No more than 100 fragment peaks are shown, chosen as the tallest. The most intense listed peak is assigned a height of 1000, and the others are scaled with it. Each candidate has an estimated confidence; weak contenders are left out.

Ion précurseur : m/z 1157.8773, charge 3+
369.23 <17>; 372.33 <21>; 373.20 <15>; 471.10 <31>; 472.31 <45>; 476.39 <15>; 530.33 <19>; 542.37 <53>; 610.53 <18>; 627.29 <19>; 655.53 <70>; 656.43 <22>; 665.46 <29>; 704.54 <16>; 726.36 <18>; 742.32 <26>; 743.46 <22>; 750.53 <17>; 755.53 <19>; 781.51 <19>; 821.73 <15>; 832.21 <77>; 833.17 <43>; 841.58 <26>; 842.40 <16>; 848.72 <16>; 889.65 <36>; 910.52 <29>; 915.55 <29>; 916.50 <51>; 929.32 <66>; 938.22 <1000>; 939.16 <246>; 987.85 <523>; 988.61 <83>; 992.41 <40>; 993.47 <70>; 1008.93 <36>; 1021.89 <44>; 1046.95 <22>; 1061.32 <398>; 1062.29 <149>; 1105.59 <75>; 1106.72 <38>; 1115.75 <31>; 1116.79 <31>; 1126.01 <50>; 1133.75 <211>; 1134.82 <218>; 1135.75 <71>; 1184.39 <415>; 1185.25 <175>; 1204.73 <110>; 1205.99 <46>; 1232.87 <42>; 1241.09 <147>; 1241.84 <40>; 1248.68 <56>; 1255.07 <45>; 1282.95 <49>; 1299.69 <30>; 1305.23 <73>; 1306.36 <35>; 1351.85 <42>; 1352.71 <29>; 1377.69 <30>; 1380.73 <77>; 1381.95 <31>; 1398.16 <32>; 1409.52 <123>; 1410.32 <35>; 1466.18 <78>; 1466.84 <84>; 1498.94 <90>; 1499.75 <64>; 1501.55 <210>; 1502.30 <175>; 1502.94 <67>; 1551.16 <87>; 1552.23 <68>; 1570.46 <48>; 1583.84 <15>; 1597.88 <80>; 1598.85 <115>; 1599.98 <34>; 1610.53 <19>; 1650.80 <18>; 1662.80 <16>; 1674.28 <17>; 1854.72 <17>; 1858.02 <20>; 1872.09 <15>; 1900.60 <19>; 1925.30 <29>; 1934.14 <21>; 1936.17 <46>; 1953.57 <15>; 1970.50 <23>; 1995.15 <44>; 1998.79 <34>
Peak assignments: 372.33 b3 | 542.37 b5 | 655.53 b6 | 656.43 b6 iso1 | 665.46 y5 | 832.21 y13++ | 889.65 y14++ | 915.55 y7 | 938.22 y15++ | 987.85 y16++ | 992.41 b9 | 1061.32 y17++ | 1105.59 b10 | 1106.72 b10 iso1 | 1115.75 y9-H2O | 1133.75 y9 | 1134.82 y18++ | 1184.39 y19++ | 1204.73 b11 | 1241.09 y20++ | 1248.68 y10 | 1305.23 y21++ | 1351.85 b12 | 1352.71 b12 iso1 | 1377.69 y11 | 1380.73 y22++ | 1409.52 y23++ | 1498.94 b13 | 1499.75 b13 iso1 | 1501.55 y25++ | 1551.16 y26++ | 1597.88 b14
Likeliest peptide: HYAVAIGC(triox)EIVFFVPDREEDFASYTEFLR (very likely)
Modified residues: trioxidation on C8 | Calculated monoisotopic mass: 3470.6129 Da | Precursor error: -0.8 ppm | Matched intensity: 60% | Measured neutral mass: 3470.610 Da

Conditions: Sample from Arabidopsis thaliana. Digestion of the proteins employed trypsin. The instrument used was LTQ Orbitrap Velos. Fragment tolerance: 0.5 m/z.